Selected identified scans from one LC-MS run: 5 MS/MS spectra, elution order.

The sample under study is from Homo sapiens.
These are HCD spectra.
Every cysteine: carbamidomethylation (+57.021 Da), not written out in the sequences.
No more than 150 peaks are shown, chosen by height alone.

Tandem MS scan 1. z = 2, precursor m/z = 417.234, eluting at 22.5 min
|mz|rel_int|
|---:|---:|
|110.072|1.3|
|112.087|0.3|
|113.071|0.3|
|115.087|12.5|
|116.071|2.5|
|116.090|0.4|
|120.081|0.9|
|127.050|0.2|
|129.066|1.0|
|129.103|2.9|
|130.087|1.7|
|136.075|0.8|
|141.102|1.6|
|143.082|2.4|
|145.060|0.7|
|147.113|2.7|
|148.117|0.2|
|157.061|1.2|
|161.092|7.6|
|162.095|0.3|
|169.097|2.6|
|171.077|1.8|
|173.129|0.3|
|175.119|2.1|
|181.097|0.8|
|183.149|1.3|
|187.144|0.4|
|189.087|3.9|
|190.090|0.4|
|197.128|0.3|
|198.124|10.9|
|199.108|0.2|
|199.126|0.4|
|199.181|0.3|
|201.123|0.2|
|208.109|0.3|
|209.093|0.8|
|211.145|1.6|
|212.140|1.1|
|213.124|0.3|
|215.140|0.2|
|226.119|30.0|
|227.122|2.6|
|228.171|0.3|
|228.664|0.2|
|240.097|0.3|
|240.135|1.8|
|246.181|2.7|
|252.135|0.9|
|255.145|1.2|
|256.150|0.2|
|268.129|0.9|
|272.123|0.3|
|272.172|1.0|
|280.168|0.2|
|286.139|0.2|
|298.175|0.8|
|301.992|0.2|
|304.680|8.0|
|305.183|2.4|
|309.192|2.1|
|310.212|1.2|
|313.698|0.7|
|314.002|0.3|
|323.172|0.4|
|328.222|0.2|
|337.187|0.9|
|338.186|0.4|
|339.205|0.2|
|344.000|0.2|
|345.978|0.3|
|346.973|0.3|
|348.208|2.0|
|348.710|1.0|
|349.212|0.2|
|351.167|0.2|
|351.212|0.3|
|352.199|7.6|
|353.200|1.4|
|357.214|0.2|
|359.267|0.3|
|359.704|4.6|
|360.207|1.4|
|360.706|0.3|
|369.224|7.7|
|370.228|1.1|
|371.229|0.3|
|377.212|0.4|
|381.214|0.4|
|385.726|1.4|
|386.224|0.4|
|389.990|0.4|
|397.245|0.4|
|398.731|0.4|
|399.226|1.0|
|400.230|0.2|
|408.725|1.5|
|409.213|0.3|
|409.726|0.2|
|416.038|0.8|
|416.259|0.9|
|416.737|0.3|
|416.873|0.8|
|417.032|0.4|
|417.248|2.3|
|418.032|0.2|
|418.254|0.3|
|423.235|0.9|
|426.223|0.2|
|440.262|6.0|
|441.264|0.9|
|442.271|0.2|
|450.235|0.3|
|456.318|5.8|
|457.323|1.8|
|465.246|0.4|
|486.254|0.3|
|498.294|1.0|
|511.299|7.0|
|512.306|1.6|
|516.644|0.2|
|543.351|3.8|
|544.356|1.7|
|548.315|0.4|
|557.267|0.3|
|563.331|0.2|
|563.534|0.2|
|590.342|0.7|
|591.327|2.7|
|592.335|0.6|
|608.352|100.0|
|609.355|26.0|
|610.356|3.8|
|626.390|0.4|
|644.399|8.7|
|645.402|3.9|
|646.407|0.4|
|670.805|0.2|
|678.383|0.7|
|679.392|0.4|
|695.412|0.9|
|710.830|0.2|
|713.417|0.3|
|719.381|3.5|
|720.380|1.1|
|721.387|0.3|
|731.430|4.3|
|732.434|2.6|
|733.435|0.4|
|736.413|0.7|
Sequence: PQPAAPPR
Posterior probability: 99%
Protein match: Myocyte-specific enhancer factor 2B (MEF2B, Q02080) | Location: 267-274 | Organism: Homo sapiens | Order taken from the database: none
Ions assigned:
608.352 y6+
226.119 b2+
609.355 y6+ iso1
115.087 int AA-CO
198.124 a2+
304.680 y6++
369.224 y3+
352.199 y3-NH3+
511.299 y5+
440.262 y4+
610.356 y6+ iso2
719.381 y7-NH3+
591.327 y6-NH3+
169.097 int PA
227.122 b2+ iso1
143.082 int AA
305.183 y6++ iso1
175.119 y1+
240.135 int PAA
512.306 y5+ iso1
141.102 int PA-CO
408.725 prec-NH3++
353.200 y3-NH3+ iso1
255.145 y2-NH3+
370.228 y3+ iso1
720.380 y7-NH3+ iso1
272.172 y2+
337.187 int PAAP
441.264 y4+ iso1
423.235 y4-NH3+
209.093 b2-NH3+
736.413 y7+
592.335 y6-NH3+ iso1
323.172 b3+
199.126 a2+ iso1
116.090 int AA-CO iso1
465.246 b5+
351.212 y3-H2O+
721.387 y7-NH3+ iso2
371.229 y3+ iso2
208.109 b2-H2O+
112.087 immonium R-NH3
256.150 y2-NH3+ iso1
442.271 y4+ iso2

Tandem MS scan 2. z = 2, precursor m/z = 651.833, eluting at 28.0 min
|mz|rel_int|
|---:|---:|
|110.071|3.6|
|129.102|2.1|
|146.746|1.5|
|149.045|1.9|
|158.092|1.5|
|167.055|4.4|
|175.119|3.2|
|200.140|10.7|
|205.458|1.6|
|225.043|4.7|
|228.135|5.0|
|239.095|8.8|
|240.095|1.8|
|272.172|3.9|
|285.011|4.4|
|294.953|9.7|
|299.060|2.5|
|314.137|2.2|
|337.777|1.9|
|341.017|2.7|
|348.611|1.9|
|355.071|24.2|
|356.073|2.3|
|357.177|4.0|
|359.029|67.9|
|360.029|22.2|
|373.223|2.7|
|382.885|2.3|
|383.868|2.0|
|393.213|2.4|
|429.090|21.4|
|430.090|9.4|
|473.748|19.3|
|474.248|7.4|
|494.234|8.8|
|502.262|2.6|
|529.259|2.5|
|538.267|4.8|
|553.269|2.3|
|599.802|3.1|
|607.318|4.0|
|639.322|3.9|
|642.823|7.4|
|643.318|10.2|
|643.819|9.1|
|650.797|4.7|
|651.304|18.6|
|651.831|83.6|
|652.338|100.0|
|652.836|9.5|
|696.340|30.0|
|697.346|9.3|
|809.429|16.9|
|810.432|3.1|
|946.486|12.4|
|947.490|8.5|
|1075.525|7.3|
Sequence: NLEHLGHETPR
Posterior probability: 99%
Protein match: N-acetylglucosamine-1-phosphotransferase subunit gamma (GNPTG, Q9UJJ9) | Location: 278-288 | Organism: Homo sapiens | Order taken from the database: N1-L2
Ions assigned:
652.338 prec++ iso1
651.831 prec++
696.340 y6+
473.748 y8++
809.429 y7+
946.486 y8+
200.140 a2+
643.318 prec-NH3++
652.836 prec++ iso2
697.346 y6+ iso1
643.819 prec-NH3++ iso1
494.234 b4+
947.490 y8+ iso1
474.248 y8++ iso1
642.823 prec-H2O++
1075.525 y9+
228.135 b2+
538.267 y9++
607.318 b5+
357.177 b3+
639.322 y5+
272.172 y2+
110.071 immonium H
175.119 y1+
810.432 y7+ iso1
373.223 y3+
502.262 y4+
529.259 y9-H2O++
158.092 y1-NH3+

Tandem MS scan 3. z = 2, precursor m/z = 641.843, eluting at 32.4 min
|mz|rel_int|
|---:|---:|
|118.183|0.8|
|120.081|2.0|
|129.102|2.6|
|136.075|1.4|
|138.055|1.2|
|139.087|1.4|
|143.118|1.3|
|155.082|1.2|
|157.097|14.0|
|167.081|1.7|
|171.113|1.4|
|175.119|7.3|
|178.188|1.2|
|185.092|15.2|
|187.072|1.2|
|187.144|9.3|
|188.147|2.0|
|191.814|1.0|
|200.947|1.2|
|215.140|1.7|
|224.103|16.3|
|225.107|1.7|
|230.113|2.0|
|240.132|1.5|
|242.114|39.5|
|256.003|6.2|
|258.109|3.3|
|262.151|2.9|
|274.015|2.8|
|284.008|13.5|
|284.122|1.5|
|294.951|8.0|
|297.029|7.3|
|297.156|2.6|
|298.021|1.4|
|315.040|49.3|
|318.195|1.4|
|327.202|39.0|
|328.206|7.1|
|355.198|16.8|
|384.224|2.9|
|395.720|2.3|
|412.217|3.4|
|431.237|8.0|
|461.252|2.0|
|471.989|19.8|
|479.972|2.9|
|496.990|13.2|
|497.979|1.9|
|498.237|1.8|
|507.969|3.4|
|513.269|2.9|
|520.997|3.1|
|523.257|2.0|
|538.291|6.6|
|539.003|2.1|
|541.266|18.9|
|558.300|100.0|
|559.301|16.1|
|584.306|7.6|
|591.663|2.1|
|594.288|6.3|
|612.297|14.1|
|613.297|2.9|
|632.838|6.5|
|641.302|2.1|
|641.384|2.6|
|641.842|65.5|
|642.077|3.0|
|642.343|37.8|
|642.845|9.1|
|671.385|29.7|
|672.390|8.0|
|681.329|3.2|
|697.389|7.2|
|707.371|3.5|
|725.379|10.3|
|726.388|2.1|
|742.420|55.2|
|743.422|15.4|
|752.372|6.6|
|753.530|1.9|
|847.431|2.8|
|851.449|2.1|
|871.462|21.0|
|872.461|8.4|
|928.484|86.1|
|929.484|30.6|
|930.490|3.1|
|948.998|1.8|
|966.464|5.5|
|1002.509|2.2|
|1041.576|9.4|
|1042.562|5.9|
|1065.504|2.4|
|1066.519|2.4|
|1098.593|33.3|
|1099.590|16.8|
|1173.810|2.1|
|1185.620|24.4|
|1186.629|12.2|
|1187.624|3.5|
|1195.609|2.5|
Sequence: PSGLGEALPAQSR
Posterior probability: 99%
Protein match: Myocyte-specific enhancer factor 2B (MEF2B, Q02080) | Location: 154-166 | Organism: Homo sapiens | Order taken from the database: A10-Q11
Ions assigned:
558.300 y5+
928.484 y9+
641.842 prec++
742.420 y7+
242.114 b3+
327.202 a4+
642.343 prec++ iso1
1098.593 y11+
929.484 y9+ iso1
671.385 y6+
1185.620 y12+
871.462 y8+
541.266 b6+
355.198 b4+
1099.590 y11+ iso1
224.103 b3-H2O+
559.301 y5+ iso1
743.422 y7+ iso1
185.092 b2+
612.297 b7+
157.097 a2+
1186.629 y12+ iso1
725.379 b8+
1041.576 y10+
642.845 prec++ iso2
872.461 y8+ iso1
672.390 y6+ iso1
584.306 y12-H2O++
175.119 y1+
697.389 a8+
328.206 a4+ iso1
632.838 prec-H2O++
594.288 b7-H2O+
707.371 b8-H2O+
1187.624 y12+ iso2
412.217 b5+
258.109 int GEA
930.490 y9+ iso2
613.297 b7+ iso1
384.224 a5+
262.151 y2+
513.269 a6+
297.156 int PAQ
726.388 b8+ iso1
461.252 y4+
523.257 b6-H2O+
225.107 b3-H2O+ iso1
167.081 b2-H2O+
171.113 int GL
143.118 int GL-CO
187.072 int GE

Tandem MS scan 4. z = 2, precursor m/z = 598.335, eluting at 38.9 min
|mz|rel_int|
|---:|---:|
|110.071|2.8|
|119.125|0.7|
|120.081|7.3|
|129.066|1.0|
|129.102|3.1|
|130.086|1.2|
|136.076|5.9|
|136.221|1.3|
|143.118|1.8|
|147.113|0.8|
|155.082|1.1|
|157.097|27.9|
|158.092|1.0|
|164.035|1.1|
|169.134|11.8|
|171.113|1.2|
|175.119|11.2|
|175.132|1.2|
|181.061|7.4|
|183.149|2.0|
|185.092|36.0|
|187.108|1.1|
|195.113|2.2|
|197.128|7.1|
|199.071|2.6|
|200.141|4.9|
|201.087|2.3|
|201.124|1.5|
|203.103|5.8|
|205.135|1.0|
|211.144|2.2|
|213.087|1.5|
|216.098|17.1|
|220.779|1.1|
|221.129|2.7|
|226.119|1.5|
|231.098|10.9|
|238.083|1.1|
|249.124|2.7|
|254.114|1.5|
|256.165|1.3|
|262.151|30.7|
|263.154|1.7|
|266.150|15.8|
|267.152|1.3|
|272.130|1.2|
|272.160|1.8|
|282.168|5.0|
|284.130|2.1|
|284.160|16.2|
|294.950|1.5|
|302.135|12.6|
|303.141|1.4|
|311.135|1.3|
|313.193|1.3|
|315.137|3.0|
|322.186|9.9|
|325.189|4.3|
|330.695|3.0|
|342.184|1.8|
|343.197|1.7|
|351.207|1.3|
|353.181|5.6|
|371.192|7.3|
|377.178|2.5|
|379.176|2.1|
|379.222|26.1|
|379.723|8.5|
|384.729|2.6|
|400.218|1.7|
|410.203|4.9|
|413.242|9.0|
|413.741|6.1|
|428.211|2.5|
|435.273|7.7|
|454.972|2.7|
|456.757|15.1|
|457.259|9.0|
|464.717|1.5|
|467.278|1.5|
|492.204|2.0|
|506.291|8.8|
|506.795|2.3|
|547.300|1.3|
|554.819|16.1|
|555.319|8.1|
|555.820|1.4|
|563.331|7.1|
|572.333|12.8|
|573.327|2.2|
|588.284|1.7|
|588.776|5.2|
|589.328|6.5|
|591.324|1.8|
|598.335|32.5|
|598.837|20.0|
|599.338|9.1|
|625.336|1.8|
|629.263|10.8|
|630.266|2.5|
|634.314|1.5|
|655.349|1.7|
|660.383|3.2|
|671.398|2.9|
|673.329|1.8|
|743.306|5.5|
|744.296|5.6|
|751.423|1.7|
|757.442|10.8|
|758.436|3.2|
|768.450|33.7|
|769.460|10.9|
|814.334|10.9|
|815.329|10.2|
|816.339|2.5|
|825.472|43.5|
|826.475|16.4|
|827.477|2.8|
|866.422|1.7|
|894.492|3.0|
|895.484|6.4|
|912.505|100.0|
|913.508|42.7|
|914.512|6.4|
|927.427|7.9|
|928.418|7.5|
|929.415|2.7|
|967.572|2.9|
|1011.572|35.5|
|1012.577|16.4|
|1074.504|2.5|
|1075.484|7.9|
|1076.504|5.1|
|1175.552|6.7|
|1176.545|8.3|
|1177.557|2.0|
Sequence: SPVSGPVHLFR
Posterior probability: 99%
Protein match: N-acetylglucosamine-1-phosphotransferase subunit gamma (GNPTG, Q9UJJ9) | Location: 56-66 | Organism: Homo sapiens | Order taken from the database: none
Ions assigned:
912.505 y8+
825.472 y7+
913.508 y8+ iso1
185.092 b2+
1011.572 y9+
768.450 y6+
598.335 prec++
157.097 a2+
598.837 prec++ iso1
826.475 y7+ iso1
1012.577 y9+ iso1
284.160 b3+
554.819 y10++
266.150 b3-H2O+
456.757 y8++
572.333 y4+
169.134 int PV-CO
175.119 y1+
322.186 y2+
599.338 prec++ iso2
413.242 y7++
457.259 y8++ iso1
506.291 y9++
555.319 y10++ iso1
435.273 y3+
120.081 immonium F
371.192 b4+
197.128 int PV
589.328 prec-H2O++
914.512 y8+ iso2
895.484 y8-NH3+
413.741 y7++ iso1
353.181 b4-H2O+
410.203 b5-H2O+
894.492 y8-H2O+
671.398 y5+
110.071 immonium H
827.477 y7+ iso2
384.729 y6++
428.211 b5+
506.795 y9++ iso1
343.197 a4+
400.218 a5+
751.423 y6-NH3+
555.820 y10++ iso2
256.165 a3+
267.152 b3-H2O+ iso1
187.108 int VS
155.082 int GP
158.092 y1-NH3+

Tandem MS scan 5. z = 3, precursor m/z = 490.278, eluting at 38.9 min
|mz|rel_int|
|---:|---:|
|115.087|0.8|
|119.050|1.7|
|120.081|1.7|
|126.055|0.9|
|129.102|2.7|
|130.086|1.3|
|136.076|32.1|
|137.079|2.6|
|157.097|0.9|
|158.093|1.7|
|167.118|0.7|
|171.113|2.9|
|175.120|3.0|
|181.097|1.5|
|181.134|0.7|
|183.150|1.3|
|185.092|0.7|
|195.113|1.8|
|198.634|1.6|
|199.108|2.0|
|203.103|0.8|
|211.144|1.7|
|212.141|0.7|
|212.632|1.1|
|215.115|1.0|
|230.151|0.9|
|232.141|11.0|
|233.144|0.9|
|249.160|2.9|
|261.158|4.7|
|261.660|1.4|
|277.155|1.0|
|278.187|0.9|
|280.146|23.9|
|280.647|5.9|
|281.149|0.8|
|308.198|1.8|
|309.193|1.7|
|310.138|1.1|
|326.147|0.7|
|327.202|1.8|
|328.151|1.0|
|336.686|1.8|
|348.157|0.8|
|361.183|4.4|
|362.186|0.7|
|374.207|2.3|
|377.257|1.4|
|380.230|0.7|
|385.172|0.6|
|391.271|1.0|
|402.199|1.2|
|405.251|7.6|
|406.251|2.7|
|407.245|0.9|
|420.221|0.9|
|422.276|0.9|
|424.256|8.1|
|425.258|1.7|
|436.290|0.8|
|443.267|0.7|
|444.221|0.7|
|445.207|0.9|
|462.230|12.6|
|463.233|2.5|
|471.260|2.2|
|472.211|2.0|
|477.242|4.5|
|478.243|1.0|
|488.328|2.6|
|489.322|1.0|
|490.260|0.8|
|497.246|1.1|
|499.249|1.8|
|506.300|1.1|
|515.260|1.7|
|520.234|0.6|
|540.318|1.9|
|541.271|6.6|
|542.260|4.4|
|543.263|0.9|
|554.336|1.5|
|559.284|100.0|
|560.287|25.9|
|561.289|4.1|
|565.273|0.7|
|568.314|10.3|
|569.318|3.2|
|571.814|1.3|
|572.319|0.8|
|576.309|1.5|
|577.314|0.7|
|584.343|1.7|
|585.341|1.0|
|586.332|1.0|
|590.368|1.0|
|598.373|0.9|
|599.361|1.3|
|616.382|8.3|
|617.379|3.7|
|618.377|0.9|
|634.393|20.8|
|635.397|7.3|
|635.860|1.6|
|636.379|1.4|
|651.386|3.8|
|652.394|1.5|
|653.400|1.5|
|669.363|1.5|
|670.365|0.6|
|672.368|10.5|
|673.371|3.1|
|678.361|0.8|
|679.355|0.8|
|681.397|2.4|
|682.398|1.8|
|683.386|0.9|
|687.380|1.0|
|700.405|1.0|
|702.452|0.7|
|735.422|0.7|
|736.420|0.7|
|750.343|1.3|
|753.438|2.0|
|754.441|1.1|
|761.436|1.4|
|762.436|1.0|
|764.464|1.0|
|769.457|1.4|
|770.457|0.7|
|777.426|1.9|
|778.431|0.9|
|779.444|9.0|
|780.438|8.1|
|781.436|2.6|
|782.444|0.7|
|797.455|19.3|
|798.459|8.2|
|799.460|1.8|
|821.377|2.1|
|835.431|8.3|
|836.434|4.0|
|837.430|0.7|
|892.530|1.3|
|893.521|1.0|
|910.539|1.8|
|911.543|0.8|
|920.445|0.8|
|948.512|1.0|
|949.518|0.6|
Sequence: KTPPPLYLPTEGR
Posterior probability: 99%
Protein match: Myocyte-specific enhancer factor 2B (MEF2B, Q02080) | Location: 195-207 | Organism: Homo sapiens | Order taken from the database: K1-T2
Ions assigned:
559.284 y5+
136.076 immonium Y
560.287 y5+ iso1
280.146 y5++
634.393 b6+
797.455 b7+
462.230 y4+
232.141 y2+
672.368 y6+
568.314 int PPPLY
779.444 b7-H2O+
616.382 b6-H2O+
835.431 y7+
798.459 b7+ iso1
424.256 b4+
405.251 int PPPL
635.397 b6+ iso1
541.271 y5-H2O+
280.647 y5++ iso1
261.158 b5++
361.183 y3+
542.260 y5-NH3+
561.289 y5+ iso2
836.434 y7+ iso1
569.318 int PPPLY iso1
673.371 y6+ iso1
175.120 y1+
171.113 int TP-CO
249.160 int LY-CO
406.251 int PPPL iso1
137.079 immonium Y iso1
463.233 y4+ iso1
681.397 int PPPLYL
374.207 int PLY
471.260 int PPLY
199.108 int TP
682.398 int PPPLYL iso1
195.113 int PP
799.460 b7+ iso2
910.539 b8+
327.202 b3+
308.198 int PPL
336.686 y6++
158.093 y1-NH3+
425.258 b4+ iso1
211.144 int PL
309.193 b3-H2O+
584.343 int PPLYL
181.097 y3++
261.660 b5++ iso1
769.457 a7+
892.530 b8-H2O+
571.814 y10++
183.150 int PL-CO
212.632 b4++
310.138 int PTE-H2O
215.115 y2-NH3+
277.155 int LY
948.512 y8+
328.151 int PTE
893.521 b8-NH3+
543.263 y5-NH3+ iso1
445.207 y4-NH3+
230.151 b2+
233.144 y2+ iso1
281.149 y5++ iso2
572.319 y10++ iso1
911.543 b8+ iso1
212.141 b2-H2O+
770.457 a7+ iso1
167.118 int PP-CO
362.186 y3+ iso1
444.221 y4-H2O+
837.430 y7+ iso2
949.518 y8+ iso1
385.172 int PTEG